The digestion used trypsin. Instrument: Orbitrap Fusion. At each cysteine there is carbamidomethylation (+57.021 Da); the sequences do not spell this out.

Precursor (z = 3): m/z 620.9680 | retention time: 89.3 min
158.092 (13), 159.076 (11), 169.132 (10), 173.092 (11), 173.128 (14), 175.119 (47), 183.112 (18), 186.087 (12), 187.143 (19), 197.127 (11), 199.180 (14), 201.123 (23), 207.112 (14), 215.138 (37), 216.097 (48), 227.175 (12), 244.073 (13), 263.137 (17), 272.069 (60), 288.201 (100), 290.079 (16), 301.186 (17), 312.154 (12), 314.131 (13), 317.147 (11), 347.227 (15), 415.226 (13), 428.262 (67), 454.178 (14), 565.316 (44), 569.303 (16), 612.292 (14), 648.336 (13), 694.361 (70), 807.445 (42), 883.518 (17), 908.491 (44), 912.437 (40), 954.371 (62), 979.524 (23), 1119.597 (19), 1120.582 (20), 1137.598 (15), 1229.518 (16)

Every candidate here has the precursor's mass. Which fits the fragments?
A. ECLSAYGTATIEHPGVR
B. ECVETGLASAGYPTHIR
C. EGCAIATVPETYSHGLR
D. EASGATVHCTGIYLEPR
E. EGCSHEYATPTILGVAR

Option: A; peptide: ECLSAYGTATIEHPGVR. b and y ions that find a matching peak: 10 for A, 3 for B, 2 for C, 1 for D and 1 for E.

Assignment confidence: 99%
Fragment matches: y1-NH3 (158.092), int SA (159.076), int TA (173.092), int LS-CO (173.128), y1 (175.119), int LS-H2O (183.112), int TI-CO (187.143), int TI-H2O (197.127), int LS (201.123), int TI (215.138), b2-H2O (272.069), b2 (290.079), y4 (428.262), y5 (565.316), y11^2 (569.303), y6 (694.361), y7 (807.445), y8 (908.491), y9 (979.524), y11-H2O (1119.597), y11 (1137.598)